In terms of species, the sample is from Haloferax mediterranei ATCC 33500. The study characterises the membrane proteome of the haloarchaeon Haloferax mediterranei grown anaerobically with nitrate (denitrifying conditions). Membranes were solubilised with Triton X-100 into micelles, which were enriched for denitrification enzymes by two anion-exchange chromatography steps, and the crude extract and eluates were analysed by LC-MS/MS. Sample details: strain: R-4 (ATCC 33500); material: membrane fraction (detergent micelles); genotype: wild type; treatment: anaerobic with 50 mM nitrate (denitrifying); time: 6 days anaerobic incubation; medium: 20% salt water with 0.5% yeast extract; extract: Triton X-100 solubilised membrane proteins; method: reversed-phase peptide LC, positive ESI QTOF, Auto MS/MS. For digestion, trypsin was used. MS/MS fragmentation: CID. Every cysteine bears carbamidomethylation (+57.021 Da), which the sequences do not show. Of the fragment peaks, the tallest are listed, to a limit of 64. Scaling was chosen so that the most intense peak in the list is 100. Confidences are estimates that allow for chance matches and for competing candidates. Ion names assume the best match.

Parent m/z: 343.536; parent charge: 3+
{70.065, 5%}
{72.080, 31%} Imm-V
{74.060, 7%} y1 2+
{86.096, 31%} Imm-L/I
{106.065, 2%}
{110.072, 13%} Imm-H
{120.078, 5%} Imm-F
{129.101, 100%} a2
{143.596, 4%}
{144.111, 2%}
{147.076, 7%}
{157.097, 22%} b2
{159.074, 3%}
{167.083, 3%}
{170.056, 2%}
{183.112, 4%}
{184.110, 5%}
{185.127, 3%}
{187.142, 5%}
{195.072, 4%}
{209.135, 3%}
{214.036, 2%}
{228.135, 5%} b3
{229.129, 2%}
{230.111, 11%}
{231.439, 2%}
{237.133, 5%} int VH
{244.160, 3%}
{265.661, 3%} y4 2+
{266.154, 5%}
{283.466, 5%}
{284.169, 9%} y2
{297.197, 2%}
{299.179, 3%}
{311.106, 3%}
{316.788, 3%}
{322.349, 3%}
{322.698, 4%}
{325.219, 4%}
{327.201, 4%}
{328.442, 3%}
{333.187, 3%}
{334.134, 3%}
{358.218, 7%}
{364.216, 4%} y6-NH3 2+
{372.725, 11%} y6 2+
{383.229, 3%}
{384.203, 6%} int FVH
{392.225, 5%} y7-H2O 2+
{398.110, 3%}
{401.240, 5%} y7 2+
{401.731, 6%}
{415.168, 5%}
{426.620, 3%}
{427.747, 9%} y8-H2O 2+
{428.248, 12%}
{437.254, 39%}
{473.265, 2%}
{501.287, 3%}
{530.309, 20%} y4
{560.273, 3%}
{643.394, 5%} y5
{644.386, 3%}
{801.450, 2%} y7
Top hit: GVAGTIFVHK, probability 99%
PTMs: none; Chemical formula: C48H77N13O12; Calculated monoisotopic mass: 1027.5815 Da; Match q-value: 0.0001; Source protein: Dihydroxyacetone kinase (dhaK, I3R503); Position in protein: 148-157; Residues whose order the peaks leave open: G1-V2, F7-V8